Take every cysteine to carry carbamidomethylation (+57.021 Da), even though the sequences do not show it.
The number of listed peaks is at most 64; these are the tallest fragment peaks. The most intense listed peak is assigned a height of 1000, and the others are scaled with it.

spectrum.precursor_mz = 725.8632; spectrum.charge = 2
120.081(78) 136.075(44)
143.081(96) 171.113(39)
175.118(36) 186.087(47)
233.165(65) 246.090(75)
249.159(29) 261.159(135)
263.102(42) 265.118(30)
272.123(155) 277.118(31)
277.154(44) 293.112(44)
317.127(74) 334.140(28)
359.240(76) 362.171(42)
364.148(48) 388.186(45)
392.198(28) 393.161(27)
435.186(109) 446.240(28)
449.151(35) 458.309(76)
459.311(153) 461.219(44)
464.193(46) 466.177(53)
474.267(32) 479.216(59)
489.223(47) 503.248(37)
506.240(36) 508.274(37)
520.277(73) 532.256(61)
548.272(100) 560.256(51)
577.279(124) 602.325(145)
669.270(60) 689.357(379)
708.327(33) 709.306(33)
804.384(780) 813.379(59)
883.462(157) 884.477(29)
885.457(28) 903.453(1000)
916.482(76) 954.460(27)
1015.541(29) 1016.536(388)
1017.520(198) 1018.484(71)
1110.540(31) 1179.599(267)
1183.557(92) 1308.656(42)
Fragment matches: 175.118 [y(1)] | 359.240 [y(3)] | 474.267 [y(4)] | 602.325 [y(6)] | 689.357 [y(7)] | 804.384 [y(8)] | 903.453 [y(9)] | 1016.536 [y(10)] | 1179.599 [y(11)] | 143.081 [b(2)] | 272.123 [b(3)] | 435.186 [b(4)] | 548.272 [b(5)] | 520.277 [a(5)] | 249.159 [YL-CO internal] | 265.118 [EY-CO internal] | 277.154 [YL internal] | 293.112 [EY internal] | 364.148 [AEY internal] | 136.075 [imm Y]
Candidates, best first:
1. AAEYLVDSGADIAR	0.99
Error: +1.3 ppm
Cleavages seen: 10 of 13
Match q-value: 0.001

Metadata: The sample derives from Schaalia odontolytica. The sample: material: cell wall; medium: brain heart infusion (BHI) broth; time: 24 h growth; extract: mutanolysin-released cell wall proteins. Digestion of the proteins employed trypsin. Acquired on Orbitrap Fusion.